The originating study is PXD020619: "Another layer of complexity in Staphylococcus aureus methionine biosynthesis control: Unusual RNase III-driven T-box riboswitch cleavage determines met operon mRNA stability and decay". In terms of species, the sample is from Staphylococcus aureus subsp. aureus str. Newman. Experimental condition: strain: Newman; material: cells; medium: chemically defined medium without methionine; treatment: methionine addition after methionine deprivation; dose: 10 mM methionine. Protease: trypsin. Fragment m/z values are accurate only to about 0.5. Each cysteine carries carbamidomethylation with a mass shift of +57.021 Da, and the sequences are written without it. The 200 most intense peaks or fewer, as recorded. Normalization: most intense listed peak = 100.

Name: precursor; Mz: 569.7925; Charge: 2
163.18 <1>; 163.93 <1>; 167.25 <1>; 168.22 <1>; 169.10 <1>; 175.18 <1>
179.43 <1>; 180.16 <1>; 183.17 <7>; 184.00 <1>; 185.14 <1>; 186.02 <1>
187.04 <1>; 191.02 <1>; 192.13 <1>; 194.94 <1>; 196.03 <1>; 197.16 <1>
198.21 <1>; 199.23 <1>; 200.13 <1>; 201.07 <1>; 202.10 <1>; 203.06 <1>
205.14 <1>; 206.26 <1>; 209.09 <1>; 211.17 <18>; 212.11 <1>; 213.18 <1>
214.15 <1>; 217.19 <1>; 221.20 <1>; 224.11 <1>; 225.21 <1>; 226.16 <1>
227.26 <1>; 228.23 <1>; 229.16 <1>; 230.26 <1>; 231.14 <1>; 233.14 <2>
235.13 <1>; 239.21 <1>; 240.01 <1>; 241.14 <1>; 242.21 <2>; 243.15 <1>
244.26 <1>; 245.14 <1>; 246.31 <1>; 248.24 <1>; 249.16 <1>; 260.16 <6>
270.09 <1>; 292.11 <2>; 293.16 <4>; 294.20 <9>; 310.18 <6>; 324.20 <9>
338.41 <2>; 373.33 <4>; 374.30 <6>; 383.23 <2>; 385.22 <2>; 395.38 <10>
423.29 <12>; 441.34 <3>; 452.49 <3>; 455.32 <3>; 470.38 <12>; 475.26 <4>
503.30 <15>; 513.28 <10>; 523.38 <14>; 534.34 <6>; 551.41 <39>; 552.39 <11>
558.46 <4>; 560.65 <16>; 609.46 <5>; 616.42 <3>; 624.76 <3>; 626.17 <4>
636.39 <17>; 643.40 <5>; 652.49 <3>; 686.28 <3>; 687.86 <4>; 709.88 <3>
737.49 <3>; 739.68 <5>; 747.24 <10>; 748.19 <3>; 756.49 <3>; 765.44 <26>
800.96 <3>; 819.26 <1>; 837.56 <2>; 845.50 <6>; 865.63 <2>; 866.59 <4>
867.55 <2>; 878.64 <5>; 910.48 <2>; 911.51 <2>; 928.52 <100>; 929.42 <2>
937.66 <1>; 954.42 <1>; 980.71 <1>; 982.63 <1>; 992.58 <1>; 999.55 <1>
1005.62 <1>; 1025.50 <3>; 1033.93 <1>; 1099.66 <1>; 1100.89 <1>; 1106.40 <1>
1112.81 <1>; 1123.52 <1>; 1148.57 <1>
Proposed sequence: [Delta:H(2)C(2)]-LAYEINDFK (75%)
Fragment ions:
m/z 183.17: a2
m/z 211.17: b2
m/z 294.20: y2
m/z 374.30: b3
m/z 383.23: y6^2
m/z 475.26: a4
m/z 503.30: b4
m/z 523.38: y4
m/z 560.65: precursor-H2O^2
m/z 616.42: b5
m/z 636.39: y5
m/z 765.44: y6
m/z 845.50: b7
m/z 910.48: y7-H2O
m/z 928.52: y7
m/z 929.42: y7+i